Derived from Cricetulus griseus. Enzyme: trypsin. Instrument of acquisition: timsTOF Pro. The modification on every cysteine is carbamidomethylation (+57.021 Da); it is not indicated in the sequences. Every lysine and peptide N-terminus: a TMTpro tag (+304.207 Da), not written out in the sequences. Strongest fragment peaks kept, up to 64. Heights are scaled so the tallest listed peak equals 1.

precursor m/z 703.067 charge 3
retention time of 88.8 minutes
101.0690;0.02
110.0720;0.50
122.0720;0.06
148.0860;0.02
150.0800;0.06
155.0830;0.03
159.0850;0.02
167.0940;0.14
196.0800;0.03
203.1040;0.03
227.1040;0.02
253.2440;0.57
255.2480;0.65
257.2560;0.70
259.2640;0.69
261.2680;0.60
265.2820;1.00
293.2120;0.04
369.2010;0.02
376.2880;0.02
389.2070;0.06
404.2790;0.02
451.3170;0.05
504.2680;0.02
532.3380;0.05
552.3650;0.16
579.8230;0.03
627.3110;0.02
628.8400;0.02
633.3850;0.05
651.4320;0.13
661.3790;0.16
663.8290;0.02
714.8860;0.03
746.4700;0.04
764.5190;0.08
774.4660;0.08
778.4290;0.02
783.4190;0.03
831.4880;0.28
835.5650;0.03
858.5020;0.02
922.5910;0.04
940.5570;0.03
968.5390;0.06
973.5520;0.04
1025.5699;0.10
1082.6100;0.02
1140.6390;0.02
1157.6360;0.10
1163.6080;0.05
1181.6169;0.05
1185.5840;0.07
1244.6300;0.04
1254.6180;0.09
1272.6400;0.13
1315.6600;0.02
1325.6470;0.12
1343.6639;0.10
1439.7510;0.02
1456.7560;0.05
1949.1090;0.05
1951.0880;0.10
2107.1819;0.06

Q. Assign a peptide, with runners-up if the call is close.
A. VQELGHGCSALVTK, probability 0.99

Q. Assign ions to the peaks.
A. Imm-Q 101.0690; Imm-H 110.0720; a1 376.2880; b1 404.2790; y1 451.3170; b2 532.3380; y2 552.3650; a3 633.3850; y3 651.4320; b3 661.3790; b10-NH3^2 663.8290; a4 746.4700; y4 764.5190; b4 774.4660; b12^2 778.4290; b5 831.4880; y5 835.5650; y6 922.5910; b6 968.5390; b7 1025.5699; y7 1082.6100; b8 1185.5840; a9 1244.6300; b9-H2O 1254.6180; b9 1272.6400; b10-H2O 1325.6470; b10 1343.6639; b11-NH3 1439.7510; b11 1456.7560; parent 2107.1819

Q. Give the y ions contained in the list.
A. y1, y2, y3, y4, y5, y6 and y7.

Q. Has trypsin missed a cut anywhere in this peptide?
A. No.

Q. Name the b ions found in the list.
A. b1, b2, b3, b4, b5, b6, b7, b8, b9, b10, b11 and b12.

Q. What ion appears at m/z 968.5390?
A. The ion b6 accounts for m/z 968.5390: the first 6 residues (VQELGH), charge 1+.